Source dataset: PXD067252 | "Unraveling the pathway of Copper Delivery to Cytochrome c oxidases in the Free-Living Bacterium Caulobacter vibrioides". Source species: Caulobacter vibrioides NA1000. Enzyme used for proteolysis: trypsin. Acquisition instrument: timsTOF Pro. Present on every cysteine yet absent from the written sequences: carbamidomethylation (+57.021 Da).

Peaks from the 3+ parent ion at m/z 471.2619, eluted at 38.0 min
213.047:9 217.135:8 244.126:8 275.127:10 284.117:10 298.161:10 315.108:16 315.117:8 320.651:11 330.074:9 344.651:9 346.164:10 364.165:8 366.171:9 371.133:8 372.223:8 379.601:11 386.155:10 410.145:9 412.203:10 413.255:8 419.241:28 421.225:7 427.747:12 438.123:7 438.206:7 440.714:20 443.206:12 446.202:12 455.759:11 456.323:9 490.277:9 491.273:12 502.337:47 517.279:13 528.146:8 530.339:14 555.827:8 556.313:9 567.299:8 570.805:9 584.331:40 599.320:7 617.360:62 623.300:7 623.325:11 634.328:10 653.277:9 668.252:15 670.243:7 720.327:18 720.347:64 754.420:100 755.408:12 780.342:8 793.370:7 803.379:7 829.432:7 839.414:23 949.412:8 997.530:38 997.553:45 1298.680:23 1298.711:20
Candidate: LMGLSGVHDILTR, 0.99
Mods: none | Elemental formula: C61H106N18O18S | Precursor error: -1.0 ppm | Bonds covered: 8 of 12 | Source protein: histidine kinase (CCNA_03272, A0A0H3CB79) | Location: 316-328 | Taxon: Caulobacter vibrioides
Peaks accounted for: y4 (502.34) | y5 (617.36) | y6 (754.42) | y8++ (455.76) | y9 (997.55) | y10++ (555.83) | y11++ (584.33) | y12 (1298.68) | y3-NH3 (372.22) | y9-H2O++ (490.28) | a2 (217.14)